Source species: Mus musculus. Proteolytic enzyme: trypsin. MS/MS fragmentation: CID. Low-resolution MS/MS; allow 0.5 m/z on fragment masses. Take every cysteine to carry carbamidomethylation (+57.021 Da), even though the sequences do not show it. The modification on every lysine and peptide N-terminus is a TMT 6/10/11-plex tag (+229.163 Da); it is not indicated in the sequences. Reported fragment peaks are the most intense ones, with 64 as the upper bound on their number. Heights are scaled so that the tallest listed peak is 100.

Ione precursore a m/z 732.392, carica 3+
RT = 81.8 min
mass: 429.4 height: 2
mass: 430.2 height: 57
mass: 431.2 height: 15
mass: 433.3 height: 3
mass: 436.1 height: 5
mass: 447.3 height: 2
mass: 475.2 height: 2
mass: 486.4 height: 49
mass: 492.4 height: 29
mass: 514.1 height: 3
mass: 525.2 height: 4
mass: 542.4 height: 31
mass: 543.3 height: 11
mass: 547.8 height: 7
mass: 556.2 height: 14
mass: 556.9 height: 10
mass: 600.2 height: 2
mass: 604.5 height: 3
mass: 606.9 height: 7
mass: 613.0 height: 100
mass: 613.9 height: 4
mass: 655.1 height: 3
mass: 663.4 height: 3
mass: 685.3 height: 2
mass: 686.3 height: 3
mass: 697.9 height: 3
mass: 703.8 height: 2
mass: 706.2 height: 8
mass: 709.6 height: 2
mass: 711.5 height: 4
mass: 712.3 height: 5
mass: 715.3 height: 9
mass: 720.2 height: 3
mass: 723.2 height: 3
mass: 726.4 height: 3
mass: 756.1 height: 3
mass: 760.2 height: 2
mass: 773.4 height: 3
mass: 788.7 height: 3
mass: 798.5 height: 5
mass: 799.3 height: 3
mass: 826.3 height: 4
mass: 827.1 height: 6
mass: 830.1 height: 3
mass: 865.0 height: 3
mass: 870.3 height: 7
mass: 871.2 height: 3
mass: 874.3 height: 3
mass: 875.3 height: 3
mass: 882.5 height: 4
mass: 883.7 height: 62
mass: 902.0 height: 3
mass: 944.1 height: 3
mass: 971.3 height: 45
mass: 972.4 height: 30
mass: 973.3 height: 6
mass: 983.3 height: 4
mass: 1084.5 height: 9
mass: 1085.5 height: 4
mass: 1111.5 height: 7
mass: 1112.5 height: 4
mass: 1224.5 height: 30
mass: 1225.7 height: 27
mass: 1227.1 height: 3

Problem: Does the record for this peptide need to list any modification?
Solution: No, none to report.

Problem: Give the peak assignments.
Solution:
430.2  y4
600.2  y6
760.2  y7
874.3  y8
971.3  y9
486.4  y9(2+)
1084.5  y10
542.4  y10(2+)
663.4  y12(2+)
475.2  b2
685.3  b4
870.3  b6
492.4  b7(2+)
1111.5  b8
556.2  b8(2+)
1224.5  b9
613.0  b9(2+)
883.7  b14(2+)
525.2  y5-H2O
431.2  y4 13C
871.2  b6 13C
972.4  y9 13C
1085.5  y10 13C
1112.5  b8 13C
1225.7  b9 13C

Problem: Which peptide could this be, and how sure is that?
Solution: NMPLANLQIPNCGLPSAR (0.99)